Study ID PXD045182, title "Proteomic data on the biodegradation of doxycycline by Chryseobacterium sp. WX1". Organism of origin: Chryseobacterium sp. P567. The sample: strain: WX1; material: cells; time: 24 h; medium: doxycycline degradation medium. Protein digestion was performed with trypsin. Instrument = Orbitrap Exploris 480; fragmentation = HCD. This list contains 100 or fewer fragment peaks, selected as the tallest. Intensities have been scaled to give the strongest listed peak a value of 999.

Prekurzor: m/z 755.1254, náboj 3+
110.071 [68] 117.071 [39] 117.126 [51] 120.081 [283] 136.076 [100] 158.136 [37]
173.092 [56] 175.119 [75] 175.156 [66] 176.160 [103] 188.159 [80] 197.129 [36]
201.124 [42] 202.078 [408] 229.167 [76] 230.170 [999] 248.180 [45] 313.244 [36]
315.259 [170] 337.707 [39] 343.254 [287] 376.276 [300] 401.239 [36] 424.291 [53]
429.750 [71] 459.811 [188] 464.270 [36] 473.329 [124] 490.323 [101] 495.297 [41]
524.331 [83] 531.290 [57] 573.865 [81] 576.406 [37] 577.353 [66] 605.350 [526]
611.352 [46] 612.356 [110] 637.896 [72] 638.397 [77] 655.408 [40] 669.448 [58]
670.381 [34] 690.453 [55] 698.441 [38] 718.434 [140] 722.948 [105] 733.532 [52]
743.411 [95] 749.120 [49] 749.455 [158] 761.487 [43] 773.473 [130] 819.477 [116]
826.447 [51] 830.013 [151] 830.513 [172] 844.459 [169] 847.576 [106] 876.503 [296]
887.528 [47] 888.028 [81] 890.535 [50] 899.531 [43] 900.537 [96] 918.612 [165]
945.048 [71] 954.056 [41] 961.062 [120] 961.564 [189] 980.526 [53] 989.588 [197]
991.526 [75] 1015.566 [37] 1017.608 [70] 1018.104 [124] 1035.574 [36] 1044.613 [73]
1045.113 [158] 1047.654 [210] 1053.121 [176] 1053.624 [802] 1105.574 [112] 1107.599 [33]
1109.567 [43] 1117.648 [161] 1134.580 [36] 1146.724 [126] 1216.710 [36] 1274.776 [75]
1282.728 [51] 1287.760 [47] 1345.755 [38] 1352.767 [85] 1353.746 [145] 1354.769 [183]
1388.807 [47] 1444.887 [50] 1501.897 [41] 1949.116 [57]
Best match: [+229.1629]-LFDLTGLQVEANK[+229.1629]K[+229.1629], 99%
Modifications: a TMT 6/10/11-plex tag on the N-terminus, a TMT 6/10/11-plex tag on K13 and a TMT 6/10/11-plex tag on K14 | Cleavages seen: 13 of 13 | Residues whose order the peaks leave open: none
Marked peaks:
376.28 y1
733.53 y2
847.58 y3
424.29 y3(2+)
918.61 y4
459.81 y4(2+)
1047.65 y5
524.33 y5(2+)
1146.72 y6
573.87 y6(2+)
1274.78 y7
637.90 y7(2+)
1444.89 y9
722.95 y9(2+)
773.47 y10(2+)
830.01 y11(2+)
887.53 y12(2+)
961.06 y13(2+)
343.25 b1
490.32 b2
605.35 b3
718.43 b4
819.48 b5
876.50 b6
989.59 b7
1117.65 b8
1216.71 b9
1345.76 b10
315.26 a1
577.35 a3
749.12 precursor-H2O(3+)
749.46 precursor-NH3(3+)
120.08 imm. F
230.17 whole tag
638.40 y7(2+)+i
830.51 y11(2+)+i
888.03 y12(2+)+i
961.56 y13(2+)+i